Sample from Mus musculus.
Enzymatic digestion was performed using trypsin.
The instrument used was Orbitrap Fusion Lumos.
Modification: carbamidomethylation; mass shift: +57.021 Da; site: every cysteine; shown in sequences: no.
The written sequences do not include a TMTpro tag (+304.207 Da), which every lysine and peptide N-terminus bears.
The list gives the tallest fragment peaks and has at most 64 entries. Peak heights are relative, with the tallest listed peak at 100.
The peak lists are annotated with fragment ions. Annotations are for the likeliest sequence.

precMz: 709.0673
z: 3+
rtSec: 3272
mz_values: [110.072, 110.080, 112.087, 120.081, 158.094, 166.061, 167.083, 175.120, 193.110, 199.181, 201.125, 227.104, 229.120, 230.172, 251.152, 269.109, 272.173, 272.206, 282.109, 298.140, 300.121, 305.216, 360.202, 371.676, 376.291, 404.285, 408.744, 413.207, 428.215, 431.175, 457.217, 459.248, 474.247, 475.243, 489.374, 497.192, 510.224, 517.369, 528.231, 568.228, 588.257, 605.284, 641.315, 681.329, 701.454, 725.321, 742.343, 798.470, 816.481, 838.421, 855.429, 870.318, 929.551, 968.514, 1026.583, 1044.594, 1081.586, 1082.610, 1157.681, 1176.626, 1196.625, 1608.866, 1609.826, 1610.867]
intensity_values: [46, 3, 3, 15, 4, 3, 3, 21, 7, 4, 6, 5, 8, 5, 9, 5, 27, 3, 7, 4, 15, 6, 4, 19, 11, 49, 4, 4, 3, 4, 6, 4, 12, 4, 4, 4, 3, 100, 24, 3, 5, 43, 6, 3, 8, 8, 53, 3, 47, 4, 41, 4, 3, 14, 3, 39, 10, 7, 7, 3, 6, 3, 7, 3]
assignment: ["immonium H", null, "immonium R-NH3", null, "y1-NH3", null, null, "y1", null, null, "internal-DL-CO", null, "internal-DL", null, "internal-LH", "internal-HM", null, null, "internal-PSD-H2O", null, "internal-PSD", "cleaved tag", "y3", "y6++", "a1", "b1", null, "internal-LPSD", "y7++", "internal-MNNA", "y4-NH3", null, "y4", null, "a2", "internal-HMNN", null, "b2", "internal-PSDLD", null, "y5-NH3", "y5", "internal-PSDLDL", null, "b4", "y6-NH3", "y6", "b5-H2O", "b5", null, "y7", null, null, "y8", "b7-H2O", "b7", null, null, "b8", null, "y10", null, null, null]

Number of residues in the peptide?
Length: 16 residues.

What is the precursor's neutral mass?
2124.180 Da, i.e. (m/z − 1.00728) × 3.

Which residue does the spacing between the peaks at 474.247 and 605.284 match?
Observed 131.037, residue mass 131.040, matched to methionine (M).

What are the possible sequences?
VLPSDLDLLLHMNNAR - 99%

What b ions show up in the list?
b1, b2, b4, b5, b7 and b8.

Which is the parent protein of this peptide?
Protein THEM6 (Them6, Q80ZW2), residues 54 to 69.

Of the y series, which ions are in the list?
y1, y3, y4, y5, y6, y7, y8 and y10.

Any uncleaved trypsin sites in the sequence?
No, none.